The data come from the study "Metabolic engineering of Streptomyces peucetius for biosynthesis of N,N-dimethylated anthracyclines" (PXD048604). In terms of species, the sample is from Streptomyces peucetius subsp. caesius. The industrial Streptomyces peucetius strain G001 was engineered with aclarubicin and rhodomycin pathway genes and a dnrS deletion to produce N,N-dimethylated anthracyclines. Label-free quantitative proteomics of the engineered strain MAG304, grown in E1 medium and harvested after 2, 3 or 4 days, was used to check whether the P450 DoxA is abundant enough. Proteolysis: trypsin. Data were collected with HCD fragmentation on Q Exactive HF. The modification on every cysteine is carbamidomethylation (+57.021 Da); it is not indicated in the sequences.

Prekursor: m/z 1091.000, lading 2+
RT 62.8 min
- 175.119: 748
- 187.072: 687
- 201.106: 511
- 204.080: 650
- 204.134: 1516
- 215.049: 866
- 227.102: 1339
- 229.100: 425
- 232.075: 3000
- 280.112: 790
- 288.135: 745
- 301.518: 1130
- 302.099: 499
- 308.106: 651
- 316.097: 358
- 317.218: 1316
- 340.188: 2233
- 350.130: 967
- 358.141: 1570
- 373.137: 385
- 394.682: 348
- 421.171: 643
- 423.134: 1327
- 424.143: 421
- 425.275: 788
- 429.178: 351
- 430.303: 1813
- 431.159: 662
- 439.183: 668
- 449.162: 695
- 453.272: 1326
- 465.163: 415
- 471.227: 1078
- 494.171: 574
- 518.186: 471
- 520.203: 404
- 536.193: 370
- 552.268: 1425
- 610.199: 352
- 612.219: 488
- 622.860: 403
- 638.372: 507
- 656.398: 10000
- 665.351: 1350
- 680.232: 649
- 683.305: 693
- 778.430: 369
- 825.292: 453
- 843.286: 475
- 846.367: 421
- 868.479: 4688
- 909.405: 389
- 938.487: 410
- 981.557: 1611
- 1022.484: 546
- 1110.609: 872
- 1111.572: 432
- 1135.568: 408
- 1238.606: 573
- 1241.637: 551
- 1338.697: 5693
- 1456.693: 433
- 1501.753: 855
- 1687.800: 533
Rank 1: ACFDGEYPMELPDPELLGK
Confidence in the match: near certain
Elemental formula: C97H145N21O32S2
Observed mass: 2179.985 Da
Ion assignments: 204.134 (y2 +GK) | 317.218 (y3 +L) | 430.303 (y4 +L) | 656.398 (y6 +PE) | 868.479 (y8 +PD) | 981.557 (y9 +L) | 1110.609 (y10 +E) | 1241.637 (y11 +M) | 1338.697 (y12 +P) | 1501.753 (y13 +Y) | 1687.800 (y15 +GE) | 232.075 (b2 +AC) | 494.171 (b4 +FD) | 680.232 (b6 +GE) | 843.286 (b7 +Y) | 825.292 (b7-H2O) | 204.080 (a2) | 187.072 (GE internal) | 201.106 (PM-CO internal) | 227.102 (PE internal) | 229.100 (PM internal) | 280.112 (CF-CO internal) | 302.099 (DGE internal) | 308.106 (CF internal) | 340.188 (ELP internal) | 358.141 (PME internal) | 423.134 (CFD internal) | 439.183 (PDPE internal) | 453.272 (PELL internal) | 465.163 (DGEY internal) | 471.227 (PMEL internal) | 552.268 (PDPEL internal) | 665.351 (PDPELL internal) | 683.305 (PMELPD internal)